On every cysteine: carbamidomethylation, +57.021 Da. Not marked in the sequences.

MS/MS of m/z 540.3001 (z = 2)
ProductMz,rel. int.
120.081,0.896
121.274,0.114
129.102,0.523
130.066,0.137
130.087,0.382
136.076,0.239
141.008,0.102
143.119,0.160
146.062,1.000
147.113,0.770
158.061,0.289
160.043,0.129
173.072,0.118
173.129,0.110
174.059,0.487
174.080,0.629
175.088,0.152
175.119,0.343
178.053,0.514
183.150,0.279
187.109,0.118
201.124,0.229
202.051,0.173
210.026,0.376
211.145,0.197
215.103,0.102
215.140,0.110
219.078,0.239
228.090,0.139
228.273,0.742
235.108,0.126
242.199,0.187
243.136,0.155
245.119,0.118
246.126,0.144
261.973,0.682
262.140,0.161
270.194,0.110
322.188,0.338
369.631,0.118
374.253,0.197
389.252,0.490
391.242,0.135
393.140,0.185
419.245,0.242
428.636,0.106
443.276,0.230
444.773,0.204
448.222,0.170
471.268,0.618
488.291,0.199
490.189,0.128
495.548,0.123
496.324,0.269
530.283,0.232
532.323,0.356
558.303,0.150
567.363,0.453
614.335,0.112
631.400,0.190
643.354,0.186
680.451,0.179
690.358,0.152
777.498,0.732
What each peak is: 146.062 a1, 147.113 y1, 777.498 y7, 129.102 y1-H2O, 389.252 y7(2+), 174.059 b1, 567.363 y5, 130.087 y1-NH3, 532.323 int PIAHL, 322.188 int IAH, 496.324 y4, 444.773 y8-H2O(2+), 680.451 y6
Putative peptide: [Acetyl]-MEPIAHLVK (confidence 99%)
Modified residues: acetylation on the N-terminus | Monoisotopic mass: 1078.5845 Da | Error: +1.1 ppm | Cleavages seen: 6 of 8

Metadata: Source species: Temnothorax nylanderi. Enzymatic digestion was performed using trypsin. Acquisition: HCD on Q Exactive HF.